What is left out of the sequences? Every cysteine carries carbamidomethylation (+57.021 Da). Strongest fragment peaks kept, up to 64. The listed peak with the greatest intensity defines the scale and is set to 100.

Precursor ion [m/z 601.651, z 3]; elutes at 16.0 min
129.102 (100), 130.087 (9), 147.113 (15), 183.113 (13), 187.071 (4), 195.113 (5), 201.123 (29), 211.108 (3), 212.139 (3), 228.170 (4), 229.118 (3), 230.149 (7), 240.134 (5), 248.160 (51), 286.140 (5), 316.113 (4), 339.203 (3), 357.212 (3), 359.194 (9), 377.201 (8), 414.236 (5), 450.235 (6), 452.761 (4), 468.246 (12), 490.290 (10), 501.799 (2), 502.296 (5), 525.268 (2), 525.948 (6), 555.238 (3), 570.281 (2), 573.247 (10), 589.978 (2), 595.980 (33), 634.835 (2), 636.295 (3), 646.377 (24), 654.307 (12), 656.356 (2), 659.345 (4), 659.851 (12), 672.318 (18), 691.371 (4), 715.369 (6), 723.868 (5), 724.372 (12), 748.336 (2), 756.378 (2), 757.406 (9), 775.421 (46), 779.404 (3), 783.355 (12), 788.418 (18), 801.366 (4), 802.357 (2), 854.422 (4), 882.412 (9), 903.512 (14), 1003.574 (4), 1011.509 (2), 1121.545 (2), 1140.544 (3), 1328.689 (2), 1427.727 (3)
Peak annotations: y1-H2O (129.10) | y1-NH3 (130.09) | y1 (147.11) | int(EG) (187.07) | a2 (201.12) | b2-H2O (211.11) | int(VK) (228.17) | b2 (229.12) | y2-H2O (230.15) | y2 (248.16) | int(EGV) (286.14) | int(EGE) (316.11) | b3-H2O (339.20) | b3 (357.21) | y3-H2O (359.19) | y3 (377.20) | int(VKEG) (414.24) | b4-H2O (468.25) | y4 (490.29) | y9++ (501.80) | b5-H2O (525.27) | b10-H2O++ (570.28) | precursor-NH3+++ (595.98) | y6 (646.38) | b6-H2O (654.31) | y12++ (659.35) | b6 (672.32) | y13++ (723.87) | y7-H2O (757.41) | y7 (775.42) | y14-NH3++ (779.40) | b7-H2O (783.36) | b7 (801.37) | b8-H2O (882.41) | y8 (903.51) | b9-NH3 (1011.51) | b10-NH3 (1140.54)
What it could be:
#1 EVKEGEEVKEGVIETK 99%
Theoretical neutral mass: 1801.9309 Da
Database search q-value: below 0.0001
Protein's organism: Sordaria macrospora
Measured neutral mass: 1801.931 Da
Order not fixed by the main ion series: E1-V2, G5-E6, G11-V12

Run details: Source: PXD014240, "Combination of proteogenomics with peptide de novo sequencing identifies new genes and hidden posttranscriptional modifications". Material from Sordaria macrospora was analysed. The sample: strain: R19027 (wild type); genotype: wild type; genome: PRJNA391581; material: mycelium; time: 7 days; medium: BMM liquid medium; method: trypsin digestion, pH 8. Enzyme used for proteolysis: trypsin.